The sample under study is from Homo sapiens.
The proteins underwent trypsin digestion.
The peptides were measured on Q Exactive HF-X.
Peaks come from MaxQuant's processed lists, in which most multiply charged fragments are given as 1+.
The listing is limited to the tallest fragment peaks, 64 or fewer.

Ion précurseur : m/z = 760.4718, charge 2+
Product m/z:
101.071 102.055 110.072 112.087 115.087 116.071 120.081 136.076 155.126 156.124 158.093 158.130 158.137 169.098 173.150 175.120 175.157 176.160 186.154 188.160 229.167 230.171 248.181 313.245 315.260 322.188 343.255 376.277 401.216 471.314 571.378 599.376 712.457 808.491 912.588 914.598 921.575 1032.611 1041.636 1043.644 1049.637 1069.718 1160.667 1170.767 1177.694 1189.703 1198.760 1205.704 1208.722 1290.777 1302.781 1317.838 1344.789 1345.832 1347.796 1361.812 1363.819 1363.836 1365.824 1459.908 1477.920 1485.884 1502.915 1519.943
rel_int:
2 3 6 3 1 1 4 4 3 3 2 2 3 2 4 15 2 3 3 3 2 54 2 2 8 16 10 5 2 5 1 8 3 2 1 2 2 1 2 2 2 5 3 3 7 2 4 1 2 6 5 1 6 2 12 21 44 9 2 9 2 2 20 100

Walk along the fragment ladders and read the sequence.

For precursor m/z 760.4718 and charge 2+: neutral mass 1518.929 Da.

y ions in order from the C-terminus, measured from water plus a proton (19.018):
y1 175.120: +156.102 = R
y2 322.188: +147.068 = F
y4 808.491: +486.303 = a gap that could be E + K(+229.16)
y5 921.575: +113.084 = L/I
y6 1049.637: +128.062 = Q
y7 1177.694: +128.057 = Q
Remaining mass between the last y ion and MH+: 342.24 = L/I with the terminal +229.16

b fragments, read from the N-terminus, starting with one proton (1.007):
b1 343.255: +342.248 = L/I with the terminal +229.16
b2 471.314: +128.059 = Q
b3 599.376: +128.062 = Q
b4 712.457: +113.081 = L/I
b5 1069.718: +357.261 = K(+229.16)
b6 1198.760: +129.042 = E
b7 1345.832: +147.072 = F
Gap between the last b ion and the whole peptide (MH+, less water): 156.09 = R

The sequence assigned to this spectrum is (tmt)-LQQLK(tmt)EFR, and its computed mass is 1518.929 Da. The masses do not tell L from I, so that choice is not read from the ladders.

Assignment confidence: 99%
Interpreted peaks: 101.071 = imm. Q, 102.055 = imm. E, 112.087 = imm. R-NH3, 120.081 = imm. F, 158.093 = y1-NH3+, 175.120 = y1+, 230.171 = tag ion, 315.260 = a1+, 322.188 = y2+, 343.255 = b1+, 471.314 = b2+, 571.378 = a3+, 599.376 = b3+, 712.457 = b4+, 808.491 = y4+, 921.575 = y5+, 1032.611 = y6-NH3+, 1049.637 = y6+, 1069.718 = b5+, 1160.667 = y7-NH3+, 1170.767 = a6+, 1177.694 = y7+, 1198.760 = b6+, 1317.838 = a7+, 1345.832 = b7+, 1519.943 = parent+